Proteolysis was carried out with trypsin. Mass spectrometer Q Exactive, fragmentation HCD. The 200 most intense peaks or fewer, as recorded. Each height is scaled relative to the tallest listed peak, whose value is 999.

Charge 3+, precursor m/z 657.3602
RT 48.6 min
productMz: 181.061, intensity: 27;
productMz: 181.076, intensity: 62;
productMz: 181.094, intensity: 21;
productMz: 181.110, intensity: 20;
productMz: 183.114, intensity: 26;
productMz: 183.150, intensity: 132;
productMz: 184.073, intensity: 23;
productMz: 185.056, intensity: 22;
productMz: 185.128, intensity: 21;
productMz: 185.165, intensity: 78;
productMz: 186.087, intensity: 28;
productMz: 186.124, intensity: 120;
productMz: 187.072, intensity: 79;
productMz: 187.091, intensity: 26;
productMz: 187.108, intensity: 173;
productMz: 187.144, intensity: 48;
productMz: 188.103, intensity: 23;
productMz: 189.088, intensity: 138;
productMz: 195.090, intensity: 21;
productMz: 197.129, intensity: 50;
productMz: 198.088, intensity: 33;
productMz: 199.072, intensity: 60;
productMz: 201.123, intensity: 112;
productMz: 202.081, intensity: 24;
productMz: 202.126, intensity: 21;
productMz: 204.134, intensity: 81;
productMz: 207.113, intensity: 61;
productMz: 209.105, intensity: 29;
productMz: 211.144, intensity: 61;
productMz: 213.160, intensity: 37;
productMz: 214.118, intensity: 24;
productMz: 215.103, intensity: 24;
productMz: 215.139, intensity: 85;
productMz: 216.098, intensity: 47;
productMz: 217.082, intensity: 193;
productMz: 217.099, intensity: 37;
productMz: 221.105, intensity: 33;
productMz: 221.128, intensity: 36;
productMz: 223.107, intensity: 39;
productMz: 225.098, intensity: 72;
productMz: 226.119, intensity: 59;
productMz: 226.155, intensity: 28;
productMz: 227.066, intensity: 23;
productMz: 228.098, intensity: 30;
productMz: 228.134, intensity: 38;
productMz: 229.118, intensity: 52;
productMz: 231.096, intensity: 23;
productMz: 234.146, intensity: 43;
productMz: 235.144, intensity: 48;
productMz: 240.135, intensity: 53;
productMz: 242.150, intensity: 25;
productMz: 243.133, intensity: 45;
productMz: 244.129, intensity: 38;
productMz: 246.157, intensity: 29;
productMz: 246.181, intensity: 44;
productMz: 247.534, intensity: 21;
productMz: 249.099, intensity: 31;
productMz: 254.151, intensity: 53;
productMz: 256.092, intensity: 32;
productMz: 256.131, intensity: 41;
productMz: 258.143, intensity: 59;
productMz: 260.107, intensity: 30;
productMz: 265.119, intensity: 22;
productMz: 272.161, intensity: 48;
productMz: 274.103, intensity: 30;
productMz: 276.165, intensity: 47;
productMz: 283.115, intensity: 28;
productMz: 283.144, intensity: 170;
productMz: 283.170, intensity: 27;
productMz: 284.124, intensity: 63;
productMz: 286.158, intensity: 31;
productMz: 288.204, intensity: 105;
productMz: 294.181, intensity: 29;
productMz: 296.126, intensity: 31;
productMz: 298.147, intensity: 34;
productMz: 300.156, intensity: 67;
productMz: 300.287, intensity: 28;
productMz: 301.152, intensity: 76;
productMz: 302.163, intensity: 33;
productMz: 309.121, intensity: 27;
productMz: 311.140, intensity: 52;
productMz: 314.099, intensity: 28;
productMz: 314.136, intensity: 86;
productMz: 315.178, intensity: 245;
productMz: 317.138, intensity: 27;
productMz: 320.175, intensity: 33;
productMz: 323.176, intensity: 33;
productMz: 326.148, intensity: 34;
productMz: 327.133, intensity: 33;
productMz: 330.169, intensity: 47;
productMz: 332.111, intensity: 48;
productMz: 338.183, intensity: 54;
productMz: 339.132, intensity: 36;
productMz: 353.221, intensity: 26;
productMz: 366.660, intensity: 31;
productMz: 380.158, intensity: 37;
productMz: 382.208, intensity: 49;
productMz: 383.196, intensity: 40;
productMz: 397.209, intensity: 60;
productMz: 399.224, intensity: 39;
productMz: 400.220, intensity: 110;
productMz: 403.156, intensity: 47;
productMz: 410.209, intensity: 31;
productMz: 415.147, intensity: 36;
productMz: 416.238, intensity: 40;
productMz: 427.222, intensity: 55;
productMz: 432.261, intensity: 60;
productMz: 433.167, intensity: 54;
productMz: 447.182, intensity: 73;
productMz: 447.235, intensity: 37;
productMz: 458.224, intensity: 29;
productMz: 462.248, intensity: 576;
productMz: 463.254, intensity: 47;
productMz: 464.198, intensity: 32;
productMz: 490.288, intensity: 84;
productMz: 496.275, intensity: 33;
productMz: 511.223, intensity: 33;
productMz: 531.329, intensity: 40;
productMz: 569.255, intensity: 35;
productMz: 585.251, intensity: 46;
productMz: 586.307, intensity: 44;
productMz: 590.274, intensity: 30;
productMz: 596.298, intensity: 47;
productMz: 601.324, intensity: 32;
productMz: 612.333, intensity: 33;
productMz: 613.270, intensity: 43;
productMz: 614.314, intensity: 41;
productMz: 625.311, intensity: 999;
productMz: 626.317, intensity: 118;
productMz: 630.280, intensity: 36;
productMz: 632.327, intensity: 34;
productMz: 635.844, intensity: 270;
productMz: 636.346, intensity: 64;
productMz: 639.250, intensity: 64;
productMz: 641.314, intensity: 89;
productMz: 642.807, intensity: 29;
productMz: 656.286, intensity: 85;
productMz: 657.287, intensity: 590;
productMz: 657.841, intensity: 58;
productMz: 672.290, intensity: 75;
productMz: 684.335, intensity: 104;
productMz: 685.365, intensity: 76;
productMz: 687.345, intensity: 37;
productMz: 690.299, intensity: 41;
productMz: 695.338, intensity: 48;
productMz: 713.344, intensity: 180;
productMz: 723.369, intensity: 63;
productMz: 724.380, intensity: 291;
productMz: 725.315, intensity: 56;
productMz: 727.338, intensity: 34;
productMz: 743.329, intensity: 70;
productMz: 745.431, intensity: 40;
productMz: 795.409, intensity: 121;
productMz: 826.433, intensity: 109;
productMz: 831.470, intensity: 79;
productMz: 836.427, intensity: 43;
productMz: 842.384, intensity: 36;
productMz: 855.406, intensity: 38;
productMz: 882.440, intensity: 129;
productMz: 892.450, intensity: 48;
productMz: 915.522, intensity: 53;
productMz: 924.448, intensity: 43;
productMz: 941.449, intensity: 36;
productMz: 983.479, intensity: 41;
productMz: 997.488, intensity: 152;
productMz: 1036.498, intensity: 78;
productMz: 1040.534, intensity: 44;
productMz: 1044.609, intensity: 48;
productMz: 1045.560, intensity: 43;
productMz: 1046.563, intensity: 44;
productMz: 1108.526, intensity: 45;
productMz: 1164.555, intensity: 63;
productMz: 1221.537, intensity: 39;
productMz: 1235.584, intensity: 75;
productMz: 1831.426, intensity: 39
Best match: VDK[Carbamidomethyl]PSEIVDVGDKVWVK (25%); [Carbamidomethyl]-VDKPSEIVDVGDKVWVK (5%); VD[Carbamidomethyl]KPSEIVDVGDKVWVK (5%)
Neutral mass: 1969.059 Da
Fragment ions (best match): 187.11 a2, 215.10 b2, 240.14 b4-H2O^2, 246.18 y2, 382.21 b3-H2O, 383.20 b3-NH3, 400.22 b3, 416.24 y7^2, 432.26 y3, 531.33 y4, 685.37 y12-NH3^2, 695.34 b6-H2O, 713.34 b6, 826.43 b7, 831.47 y7, 1040.53 b9, 1045.56 y9, 1046.56 y9 iso1